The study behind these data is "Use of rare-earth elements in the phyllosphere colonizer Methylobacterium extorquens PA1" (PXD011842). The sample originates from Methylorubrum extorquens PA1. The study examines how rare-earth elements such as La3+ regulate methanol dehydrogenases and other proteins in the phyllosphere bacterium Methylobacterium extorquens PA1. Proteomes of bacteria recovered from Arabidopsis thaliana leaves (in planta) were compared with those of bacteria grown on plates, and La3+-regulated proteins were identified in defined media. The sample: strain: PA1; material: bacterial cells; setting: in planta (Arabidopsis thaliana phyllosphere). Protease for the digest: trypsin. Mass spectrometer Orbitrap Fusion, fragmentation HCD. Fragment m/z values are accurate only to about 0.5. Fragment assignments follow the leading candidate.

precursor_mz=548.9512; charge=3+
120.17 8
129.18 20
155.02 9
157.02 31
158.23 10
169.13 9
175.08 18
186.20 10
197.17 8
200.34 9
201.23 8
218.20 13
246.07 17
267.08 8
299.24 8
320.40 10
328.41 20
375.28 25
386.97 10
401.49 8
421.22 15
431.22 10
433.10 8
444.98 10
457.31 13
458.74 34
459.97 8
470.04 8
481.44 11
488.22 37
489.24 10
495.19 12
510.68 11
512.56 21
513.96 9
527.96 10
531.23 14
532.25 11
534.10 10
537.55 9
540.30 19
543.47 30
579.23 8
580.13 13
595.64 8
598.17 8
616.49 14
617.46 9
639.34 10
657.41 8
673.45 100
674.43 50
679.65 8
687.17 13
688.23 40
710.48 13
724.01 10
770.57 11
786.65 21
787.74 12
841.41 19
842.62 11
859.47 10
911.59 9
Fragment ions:
b2: 129.18
y1-H2O: 157.02
y1: 175.08
b3: 200.34
y2: 246.07
y3: 375.28
y4: 488.22
y4 isotope: 489.24
y5: 616.49
y6: 673.45
y6 isotope: 674.43
y7: 786.65
b9: 859.47
Best match: AGAQDLMTAIGQIEAR
How sure: 99%
PTMs: none
Elemental formula: C68H117N21O24S
Precursor mass error: +1.0 ppm
Intensity explained: 37%
Bond coverage: 9 of 15
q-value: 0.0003
Order taken from the database: A1-G2, Q4-A9